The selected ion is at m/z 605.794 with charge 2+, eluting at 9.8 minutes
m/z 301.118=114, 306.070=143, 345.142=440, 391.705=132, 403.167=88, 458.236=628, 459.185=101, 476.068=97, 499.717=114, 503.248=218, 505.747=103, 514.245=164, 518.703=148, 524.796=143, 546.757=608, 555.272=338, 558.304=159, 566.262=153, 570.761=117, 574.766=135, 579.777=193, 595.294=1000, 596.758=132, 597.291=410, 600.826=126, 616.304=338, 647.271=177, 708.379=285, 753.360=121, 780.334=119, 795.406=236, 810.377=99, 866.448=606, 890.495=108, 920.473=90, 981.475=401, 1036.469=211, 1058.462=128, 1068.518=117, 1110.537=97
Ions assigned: 458.236 is y(4), 595.294 is y(5), 708.379 is y(6), 795.406 is y(7), 866.448 is y(8), 981.475 is y(9), 555.272 is y(10)(2+), 345.142 is b(3), 616.304 is b(6), 753.360 is b(7), 810.377 is b(8), 1036.469 is b(10), 546.757 is y(10)-17(2+), 597.291 is p-17(2+)
Sequence: TQDASLHGPER
P(correct): 0.99
Elemental formula: C49H79N17O19 | Monoisotopic mass: 1209.5738 Da | Matched intensity: 63% | Cleavages seen: 9 of 10 | Observed mass: 1209.573 Da | Order taken from the database: P9-E10

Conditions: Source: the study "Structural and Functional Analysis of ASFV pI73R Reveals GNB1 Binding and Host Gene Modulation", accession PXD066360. The sample analysed here came from Sus scrofa domesticus. Recorded for this sample: strain: WSL (wild boar lung cell line); material: cells; genotype: overexpression of ASFV pI73R-GFP. The digesting enzyme was trypsin. For these measurements the instrument was timsTOF Pro.